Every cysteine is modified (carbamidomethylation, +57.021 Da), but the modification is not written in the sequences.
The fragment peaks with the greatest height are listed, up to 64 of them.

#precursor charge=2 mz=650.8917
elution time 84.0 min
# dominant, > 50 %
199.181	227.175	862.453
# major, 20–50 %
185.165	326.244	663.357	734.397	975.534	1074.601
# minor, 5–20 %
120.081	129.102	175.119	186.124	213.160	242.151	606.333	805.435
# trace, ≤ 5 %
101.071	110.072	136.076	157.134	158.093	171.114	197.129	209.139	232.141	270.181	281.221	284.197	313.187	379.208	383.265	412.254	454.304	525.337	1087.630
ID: LIVIGAAGGGIFGR [very strong]
Error: +2.0 ppm
Cleavages seen: 10 of 13
Measured neutral mass: 1299.769 Da
Stretches of unproven order: G9-I11
Matched peaks:
862.453,y10
227.175,b2
199.181,a2
975.534,y11
326.244,b3
663.357,y7
185.165,int(IV-CO)
1074.601,y12
734.397,y8
805.435,y9
175.119,y1
120.081,Imm-F
213.160,int(IV)
606.333,y6
242.151,int(IGA)
270.181,int(VIG)
158.093,y1-NH3
379.208,y3
232.141,y2
383.265,int(IVIG)
171.114,int(IG)
313.187,int(IGAA)

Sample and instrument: The sample derives from Microbacterium sp. Recorded for this sample: strain: HG3. The digest was prepared with trypsin. Acquisition instrument: Q Exactive HF.